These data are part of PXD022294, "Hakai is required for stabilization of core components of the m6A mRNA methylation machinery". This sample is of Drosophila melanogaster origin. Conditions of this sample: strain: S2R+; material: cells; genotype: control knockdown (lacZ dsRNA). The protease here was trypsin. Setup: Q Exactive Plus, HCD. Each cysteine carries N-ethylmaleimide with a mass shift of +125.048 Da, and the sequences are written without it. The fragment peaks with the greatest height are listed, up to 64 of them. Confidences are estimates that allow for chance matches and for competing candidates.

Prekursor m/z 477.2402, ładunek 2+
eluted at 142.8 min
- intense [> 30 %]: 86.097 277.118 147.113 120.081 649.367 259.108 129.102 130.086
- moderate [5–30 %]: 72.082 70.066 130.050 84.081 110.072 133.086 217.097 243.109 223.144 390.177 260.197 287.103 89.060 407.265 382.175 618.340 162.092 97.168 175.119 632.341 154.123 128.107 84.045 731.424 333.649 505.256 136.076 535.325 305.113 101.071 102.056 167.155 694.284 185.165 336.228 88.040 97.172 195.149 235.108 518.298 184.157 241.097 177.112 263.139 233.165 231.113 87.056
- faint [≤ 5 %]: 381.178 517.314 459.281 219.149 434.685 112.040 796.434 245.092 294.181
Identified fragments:
- 147.113: y1 +K
- 260.197: y2 +I
- 407.265: y3 +F
- 535.325: y4 +Q
- 649.367: y5 +N
- 796.434: y6 +F
- 305.113: b2 +[+42.0106]-DF
- 694.284: b5 +NQF
- 129.102: y1-18
- 130.086: y1-17
- 517.314: y4-18
- 518.298: y4-17
- 632.341: y5-17
- 287.103: b2-18
- 130.050: a1
- 277.118: a2
- 243.109: internal NQ
- 390.177: internal FNQ
- 84.045: immonium Q-17
- 84.081: immonium K-17
- 86.097: immonium L/I
- 87.056: immonium N
- 88.040: immonium D
- 101.071: immonium Q
- 120.081: immonium F
Match: [+42.0106]-DFNQFIK (fairly confident)
Mods: acetylation on the N-terminus; Calculated monoisotopic mass: 952.4654 Da; Intensity explained: 60%; Bond coverage: 6 of 6; Taxon: Drosophila melanogaster; Order not fixed by the main ion series: none